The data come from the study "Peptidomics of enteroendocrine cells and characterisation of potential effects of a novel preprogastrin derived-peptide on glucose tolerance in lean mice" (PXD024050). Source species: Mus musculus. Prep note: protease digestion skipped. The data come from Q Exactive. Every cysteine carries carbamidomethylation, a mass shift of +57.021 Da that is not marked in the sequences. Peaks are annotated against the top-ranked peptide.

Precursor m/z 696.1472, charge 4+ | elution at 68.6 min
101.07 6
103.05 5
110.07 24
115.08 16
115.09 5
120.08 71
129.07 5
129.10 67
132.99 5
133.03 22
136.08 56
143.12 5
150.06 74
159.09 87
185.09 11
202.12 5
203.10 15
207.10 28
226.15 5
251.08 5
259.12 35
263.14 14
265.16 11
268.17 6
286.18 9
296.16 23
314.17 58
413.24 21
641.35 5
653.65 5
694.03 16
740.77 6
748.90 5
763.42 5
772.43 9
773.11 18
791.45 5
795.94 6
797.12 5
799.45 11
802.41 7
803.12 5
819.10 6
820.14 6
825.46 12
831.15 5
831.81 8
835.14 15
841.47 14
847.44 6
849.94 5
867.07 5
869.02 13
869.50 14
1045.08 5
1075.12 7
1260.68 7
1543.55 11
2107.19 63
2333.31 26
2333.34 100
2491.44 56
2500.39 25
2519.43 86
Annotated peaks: [(2333.34, "b21"), (159.09, "imm W"), (2519.43, "b22"), (150.06, "y1"), (314.17, "b3"), (2491.44, "a22"), (296.16, "b3-H2O"), (413.24, "b4"), (263.14, "y2"), (869.02, "b15^2"), (286.18, "a3"), (1075.12, "b19^2")]
Likeliest peptide: [+42.0106]-ASLVPLKEKKLMEVKLGELPSWIM
Estimated confidence: 90%
Other possibilities: nothing close
Molecular formula: C129H217N29O34S2 | Explained intensity: 42% | Backbone bonds with an ion: 7 of 23 | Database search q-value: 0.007 | From protein: ATP synthase F(0) complex subunit f, mitochondrial (Atp5mf, P56135) | Observed mass: 2780.560 Da | Residues whose order the peaks leave open: A1-L3, P5-K15, L16-L19, P20-S21